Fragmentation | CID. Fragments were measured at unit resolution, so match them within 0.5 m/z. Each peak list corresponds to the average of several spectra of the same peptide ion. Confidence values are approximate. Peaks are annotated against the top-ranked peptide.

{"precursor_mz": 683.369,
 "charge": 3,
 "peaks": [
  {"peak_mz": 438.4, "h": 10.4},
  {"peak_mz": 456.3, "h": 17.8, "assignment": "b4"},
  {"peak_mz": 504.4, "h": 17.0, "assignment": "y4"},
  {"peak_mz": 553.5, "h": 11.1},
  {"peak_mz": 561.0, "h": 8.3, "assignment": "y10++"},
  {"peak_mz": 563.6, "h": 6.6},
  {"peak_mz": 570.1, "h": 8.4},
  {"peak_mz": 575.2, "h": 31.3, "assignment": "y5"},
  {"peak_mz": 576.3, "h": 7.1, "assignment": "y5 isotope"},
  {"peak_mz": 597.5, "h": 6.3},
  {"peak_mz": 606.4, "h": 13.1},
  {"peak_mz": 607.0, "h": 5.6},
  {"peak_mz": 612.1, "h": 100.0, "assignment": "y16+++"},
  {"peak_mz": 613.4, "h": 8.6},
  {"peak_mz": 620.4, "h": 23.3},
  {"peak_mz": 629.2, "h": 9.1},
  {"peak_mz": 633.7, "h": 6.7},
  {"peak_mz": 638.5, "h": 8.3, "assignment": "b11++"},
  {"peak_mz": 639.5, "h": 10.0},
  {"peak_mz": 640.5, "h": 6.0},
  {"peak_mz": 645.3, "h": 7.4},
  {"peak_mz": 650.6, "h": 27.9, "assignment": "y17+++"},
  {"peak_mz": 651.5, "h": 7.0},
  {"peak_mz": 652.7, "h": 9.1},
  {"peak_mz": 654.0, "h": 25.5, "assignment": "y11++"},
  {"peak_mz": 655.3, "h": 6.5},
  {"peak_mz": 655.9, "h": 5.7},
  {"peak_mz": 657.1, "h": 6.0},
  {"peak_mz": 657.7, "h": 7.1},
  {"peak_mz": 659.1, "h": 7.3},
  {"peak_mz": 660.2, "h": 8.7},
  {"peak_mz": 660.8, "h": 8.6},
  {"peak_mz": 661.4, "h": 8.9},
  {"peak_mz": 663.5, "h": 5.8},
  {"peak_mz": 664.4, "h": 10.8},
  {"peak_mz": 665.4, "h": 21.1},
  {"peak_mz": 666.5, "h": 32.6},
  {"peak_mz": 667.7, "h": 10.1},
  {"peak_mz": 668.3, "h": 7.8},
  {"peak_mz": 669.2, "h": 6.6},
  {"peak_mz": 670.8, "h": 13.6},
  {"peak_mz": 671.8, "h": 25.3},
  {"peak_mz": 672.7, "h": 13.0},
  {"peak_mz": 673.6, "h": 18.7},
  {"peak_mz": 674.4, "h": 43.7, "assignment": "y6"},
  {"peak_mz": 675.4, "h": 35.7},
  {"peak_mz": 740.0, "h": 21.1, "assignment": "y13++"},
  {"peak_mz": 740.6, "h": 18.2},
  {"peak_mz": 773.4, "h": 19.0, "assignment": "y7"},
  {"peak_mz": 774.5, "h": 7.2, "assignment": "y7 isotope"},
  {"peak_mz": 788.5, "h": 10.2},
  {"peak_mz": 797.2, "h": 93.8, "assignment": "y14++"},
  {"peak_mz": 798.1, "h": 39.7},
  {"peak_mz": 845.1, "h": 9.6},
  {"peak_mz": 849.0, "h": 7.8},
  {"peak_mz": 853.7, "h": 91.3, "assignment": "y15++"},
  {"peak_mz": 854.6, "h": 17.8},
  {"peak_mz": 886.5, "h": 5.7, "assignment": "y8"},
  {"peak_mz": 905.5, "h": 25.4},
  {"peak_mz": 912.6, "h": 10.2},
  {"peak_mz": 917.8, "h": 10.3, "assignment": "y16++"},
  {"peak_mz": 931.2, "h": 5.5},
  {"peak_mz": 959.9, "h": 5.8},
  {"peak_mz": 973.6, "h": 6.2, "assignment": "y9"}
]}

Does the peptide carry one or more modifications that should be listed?
Nope.

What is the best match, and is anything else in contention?
VDKLNGDWFSIVVASNKR
Certainty: confident, 99%
Also possible: none

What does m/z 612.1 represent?
Ion: y16+++. m/z: 612.1. Corresponds to the last 16 residues (KLNGDWFSIVVASNKR), charge 3+.

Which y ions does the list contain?
y4, y5, y6, y7, y8, y9, y10, y11, y13, y14, y15, y16 and y17.